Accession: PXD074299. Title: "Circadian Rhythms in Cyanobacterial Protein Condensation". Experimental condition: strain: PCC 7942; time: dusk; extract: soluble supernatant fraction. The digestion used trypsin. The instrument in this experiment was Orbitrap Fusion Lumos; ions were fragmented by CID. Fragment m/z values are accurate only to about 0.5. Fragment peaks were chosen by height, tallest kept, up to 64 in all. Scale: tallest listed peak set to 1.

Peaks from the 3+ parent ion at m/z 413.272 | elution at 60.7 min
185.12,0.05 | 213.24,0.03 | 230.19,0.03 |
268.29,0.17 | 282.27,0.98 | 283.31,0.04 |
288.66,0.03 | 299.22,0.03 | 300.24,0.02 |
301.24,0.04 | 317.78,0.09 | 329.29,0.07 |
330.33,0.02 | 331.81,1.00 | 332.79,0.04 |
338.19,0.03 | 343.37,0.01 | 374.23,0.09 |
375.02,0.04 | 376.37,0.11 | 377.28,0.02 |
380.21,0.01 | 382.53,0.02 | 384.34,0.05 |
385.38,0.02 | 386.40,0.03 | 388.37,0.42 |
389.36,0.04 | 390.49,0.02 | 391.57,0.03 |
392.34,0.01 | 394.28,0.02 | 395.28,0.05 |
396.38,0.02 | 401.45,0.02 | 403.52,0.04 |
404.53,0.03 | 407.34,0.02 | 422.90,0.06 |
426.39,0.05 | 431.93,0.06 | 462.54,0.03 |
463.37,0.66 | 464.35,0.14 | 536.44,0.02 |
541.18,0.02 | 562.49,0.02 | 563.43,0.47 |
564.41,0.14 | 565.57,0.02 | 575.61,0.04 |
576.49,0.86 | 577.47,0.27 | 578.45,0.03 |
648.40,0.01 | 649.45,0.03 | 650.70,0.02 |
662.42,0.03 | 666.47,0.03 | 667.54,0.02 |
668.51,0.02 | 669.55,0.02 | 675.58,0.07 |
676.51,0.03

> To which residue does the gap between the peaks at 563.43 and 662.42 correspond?
Subtraction gives 98.99, which matches the residue mass of valine (V) (99.07).

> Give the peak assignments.
m/z 376.37: y1 +K[TMT6plex]
m/z 463.37: y2 +S
m/z 576.49: y3 +I
m/z 675.58: y4 +V
m/z 329.29: b1 +[TMT6plex]-V
m/z 426.39: b2 +P
m/z 563.43: b3 +H
m/z 282.27: b3^2
m/z 662.42: b4 +V
m/z 331.81: b4^2
m/z 388.37: b5^2 +I
m/z 377.28: y1 isotope
m/z 464.35: y2 isotope
m/z 564.41: b3 isotope
m/z 577.47: y3 isotope
m/z 676.51: y4 isotope

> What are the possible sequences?
* [TMT6plex]-VPHVISK[TMT6plex] (prob. 99%)

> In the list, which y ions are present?
y1, y2, y3 and y4.

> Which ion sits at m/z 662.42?
The peak at m/z 662.42 comes from b4, that is, the first 4 residues (VPHV), charge 1+.

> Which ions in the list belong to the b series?
b1, b2, b3, b4 and b5.